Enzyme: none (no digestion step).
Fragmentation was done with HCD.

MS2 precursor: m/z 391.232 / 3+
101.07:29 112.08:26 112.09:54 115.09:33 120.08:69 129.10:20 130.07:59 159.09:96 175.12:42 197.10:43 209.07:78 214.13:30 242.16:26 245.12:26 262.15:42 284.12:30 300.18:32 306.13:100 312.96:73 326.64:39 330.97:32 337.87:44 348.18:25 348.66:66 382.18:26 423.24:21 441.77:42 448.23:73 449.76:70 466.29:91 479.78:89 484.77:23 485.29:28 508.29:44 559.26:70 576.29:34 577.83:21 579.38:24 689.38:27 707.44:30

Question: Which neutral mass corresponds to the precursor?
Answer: M = (m/z − 1.00728) × 3 = 1170.674 Da.

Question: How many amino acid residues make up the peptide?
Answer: 9 residues in total.

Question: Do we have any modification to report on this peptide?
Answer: No reportable modification.

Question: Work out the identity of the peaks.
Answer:
175.12 y(1)
262.15 y(2)
448.23 y(3)
576.29 y(4)
689.38 y(5)
423.24 y(6) 2+
479.78 y(7) 2+
214.13 b(2)
242.16 b(4) 2+
245.12 y(2)-NH3
559.26 y(4)-NH3
197.10 b(2)-NH3
466.29 b(4)-NH3
579.38 b(5)-NH3
707.44 b(6)-NH3
101.07 immonium Q
112.09 immonium R-NH3
159.09 immonium W

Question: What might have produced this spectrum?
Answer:
- GRIRLQWSR: 99%

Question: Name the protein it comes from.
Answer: Brefeldin A-inhibited guanine nucleotide-exchange protein 1 (ARFGEF1, Q9Y6D6), residues 1178 to 1186.

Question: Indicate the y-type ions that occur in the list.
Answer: y1, y2, y3, y4, y5, y6 and y7.

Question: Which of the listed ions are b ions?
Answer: b2 and b4.

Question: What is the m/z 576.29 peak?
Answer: Assignment for m/z 576.29: y(4), i.e. the last 4 residues (QWSR), charge 1+.